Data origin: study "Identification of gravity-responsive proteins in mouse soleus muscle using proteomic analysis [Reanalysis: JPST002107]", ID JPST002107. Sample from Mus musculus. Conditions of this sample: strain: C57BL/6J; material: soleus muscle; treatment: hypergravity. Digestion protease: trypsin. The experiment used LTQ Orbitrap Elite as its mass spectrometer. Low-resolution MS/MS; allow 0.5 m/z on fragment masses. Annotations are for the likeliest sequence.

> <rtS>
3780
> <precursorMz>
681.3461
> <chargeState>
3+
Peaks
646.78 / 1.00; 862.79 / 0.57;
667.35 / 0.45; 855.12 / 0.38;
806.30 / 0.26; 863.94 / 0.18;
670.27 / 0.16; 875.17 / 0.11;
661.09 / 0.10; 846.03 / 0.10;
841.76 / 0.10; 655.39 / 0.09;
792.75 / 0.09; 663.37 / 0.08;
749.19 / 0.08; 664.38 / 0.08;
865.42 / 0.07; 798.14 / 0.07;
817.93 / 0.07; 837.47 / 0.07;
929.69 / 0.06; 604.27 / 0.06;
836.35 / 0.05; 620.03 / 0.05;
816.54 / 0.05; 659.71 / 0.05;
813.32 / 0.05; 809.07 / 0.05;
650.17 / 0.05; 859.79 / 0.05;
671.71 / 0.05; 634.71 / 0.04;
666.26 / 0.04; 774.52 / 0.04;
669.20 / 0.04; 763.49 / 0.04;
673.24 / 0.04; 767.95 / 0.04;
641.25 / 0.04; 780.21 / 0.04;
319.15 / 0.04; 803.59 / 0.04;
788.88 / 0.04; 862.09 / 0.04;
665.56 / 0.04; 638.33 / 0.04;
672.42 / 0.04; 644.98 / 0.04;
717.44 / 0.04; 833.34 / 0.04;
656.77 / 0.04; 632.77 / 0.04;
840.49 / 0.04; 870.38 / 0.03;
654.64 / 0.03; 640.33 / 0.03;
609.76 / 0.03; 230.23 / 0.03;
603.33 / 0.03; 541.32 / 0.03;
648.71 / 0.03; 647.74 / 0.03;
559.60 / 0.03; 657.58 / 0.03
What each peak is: y14++ = 862.79, y11++ = 667.35, y13++ = 806.30, b10++ = 661.09, b6+ = 837.47, b2+ = 319.15, y5-H2O+ = 541.32
Top candidate: [Carbamyl]-FKLNYKPQEEYPDLSK
P(correct): 25%
Other candidates: FK[Carbamyl]LNYKPQEEYPDLSK, probability 15%
Precursor neutral mass: 2041.016 Da